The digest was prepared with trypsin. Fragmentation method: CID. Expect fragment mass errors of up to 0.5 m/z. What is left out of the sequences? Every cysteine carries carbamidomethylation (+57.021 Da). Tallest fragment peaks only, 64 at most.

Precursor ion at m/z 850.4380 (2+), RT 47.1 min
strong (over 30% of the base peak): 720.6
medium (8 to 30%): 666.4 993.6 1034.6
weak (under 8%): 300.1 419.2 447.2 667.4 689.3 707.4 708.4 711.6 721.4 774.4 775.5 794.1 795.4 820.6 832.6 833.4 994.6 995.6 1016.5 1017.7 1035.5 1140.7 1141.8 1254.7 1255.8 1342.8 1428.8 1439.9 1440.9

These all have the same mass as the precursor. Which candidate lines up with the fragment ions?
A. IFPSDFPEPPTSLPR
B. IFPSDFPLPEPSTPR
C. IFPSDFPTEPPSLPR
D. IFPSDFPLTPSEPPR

Candidate C, IFPSDFPTEPPSLPR. How many b and y ions match? 9 for A, 9 for B, 12 for C and 9 for D.

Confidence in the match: 99%
Peak annotations:
ion	m/z
y6	666.4
y9	993.6
y10	1140.7
y13	1439.9
y13^2+	720.6
y14^2+	794.1
b6	707.4
b9	1034.6
b13	1428.8
y13-H2O^2+	711.6
b9-H2O	1016.5
y6 iso1	667.4
b6 iso1	708.4
y9 iso1	994.6
b9-H2O iso1	1017.7
b9 iso1	1035.5
y10 iso1	1141.8
y13 iso1	1440.9